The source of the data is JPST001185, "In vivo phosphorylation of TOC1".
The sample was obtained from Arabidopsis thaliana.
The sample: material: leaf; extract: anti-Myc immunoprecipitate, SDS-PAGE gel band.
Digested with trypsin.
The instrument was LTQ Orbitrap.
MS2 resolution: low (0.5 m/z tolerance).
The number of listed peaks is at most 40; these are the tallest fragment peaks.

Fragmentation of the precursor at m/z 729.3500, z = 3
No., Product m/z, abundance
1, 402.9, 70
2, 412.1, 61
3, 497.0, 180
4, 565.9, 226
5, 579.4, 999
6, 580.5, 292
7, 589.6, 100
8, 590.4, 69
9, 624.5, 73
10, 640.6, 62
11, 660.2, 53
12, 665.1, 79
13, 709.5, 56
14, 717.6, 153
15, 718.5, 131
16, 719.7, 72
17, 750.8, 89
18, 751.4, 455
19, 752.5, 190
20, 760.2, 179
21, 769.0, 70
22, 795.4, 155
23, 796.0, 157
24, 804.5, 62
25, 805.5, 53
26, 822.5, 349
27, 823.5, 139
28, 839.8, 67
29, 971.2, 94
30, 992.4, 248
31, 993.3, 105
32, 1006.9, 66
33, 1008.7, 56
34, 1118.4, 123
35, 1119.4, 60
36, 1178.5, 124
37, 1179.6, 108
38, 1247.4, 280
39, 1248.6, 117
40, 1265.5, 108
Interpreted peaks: [(497.0, "b9++"), (565.9, "y15+++"), (579.4, "y5"), (580.5, "y5 iso1"), (589.6, "b10++ or y11-NH3++"), (624.5, "b11-H2O++"), (640.6, "y17+++"), (709.5, "b13-H2O++"), (751.4, "y7"), (752.5, "y7 iso1"), (769.0, "b14++"), (795.4, "b15-H2O++"), (822.5, "y8"), (823.5, "y8 iso1"), (971.2, "b18++"), (992.4, "b9"), (993.3, "b9 iso1"), (1008.7, "y10"), (1178.5, "b10"), (1179.6, "b10 iso1"), (1265.5, "b11")]
First choice: GN(-17.03)LSHQENEWSVATAPVHAR
Chance of being right: 30%
Competing matches: GNLSHQEN(-17.03)EWSVATAPVHAR (25%); GNLSHQ(-17.03)ENEWSVATAPVHAR (15%)
The fragments leave the site open.